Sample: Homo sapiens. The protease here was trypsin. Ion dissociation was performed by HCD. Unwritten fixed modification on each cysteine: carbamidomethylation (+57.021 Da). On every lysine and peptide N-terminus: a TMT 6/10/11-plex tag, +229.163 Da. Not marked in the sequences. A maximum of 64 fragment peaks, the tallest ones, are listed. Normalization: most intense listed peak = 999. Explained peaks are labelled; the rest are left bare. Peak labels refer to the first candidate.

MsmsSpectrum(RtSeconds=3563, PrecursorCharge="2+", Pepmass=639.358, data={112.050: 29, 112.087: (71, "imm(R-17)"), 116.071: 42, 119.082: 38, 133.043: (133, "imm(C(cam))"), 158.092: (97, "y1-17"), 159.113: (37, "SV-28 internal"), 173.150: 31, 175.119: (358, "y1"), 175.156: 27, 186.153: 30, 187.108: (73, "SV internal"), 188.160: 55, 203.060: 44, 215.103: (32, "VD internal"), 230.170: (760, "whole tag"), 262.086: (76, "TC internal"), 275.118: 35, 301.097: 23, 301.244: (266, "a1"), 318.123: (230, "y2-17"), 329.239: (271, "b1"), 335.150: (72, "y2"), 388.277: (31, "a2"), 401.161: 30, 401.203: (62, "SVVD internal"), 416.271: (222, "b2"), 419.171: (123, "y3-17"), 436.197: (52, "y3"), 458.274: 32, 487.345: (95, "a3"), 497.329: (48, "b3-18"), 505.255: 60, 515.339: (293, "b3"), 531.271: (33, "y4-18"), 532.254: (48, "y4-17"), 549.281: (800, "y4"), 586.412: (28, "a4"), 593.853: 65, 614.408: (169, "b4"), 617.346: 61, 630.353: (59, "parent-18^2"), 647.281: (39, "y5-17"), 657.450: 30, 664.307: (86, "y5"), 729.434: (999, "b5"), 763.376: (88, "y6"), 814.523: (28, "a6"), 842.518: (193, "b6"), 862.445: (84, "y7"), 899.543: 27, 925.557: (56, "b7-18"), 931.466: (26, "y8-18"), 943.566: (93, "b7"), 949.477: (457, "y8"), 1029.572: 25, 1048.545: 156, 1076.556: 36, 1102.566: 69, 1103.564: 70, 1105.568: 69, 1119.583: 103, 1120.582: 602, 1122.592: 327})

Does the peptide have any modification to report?
The answer is no.

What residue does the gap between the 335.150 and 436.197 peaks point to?
For a gap of 101.047, the match is threonine (T), with residue mass 101.048.

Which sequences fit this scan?
VSVVDLTCR (0.99)

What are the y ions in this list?
y1, y2, y3, y4, y5, y6, y7 and y8.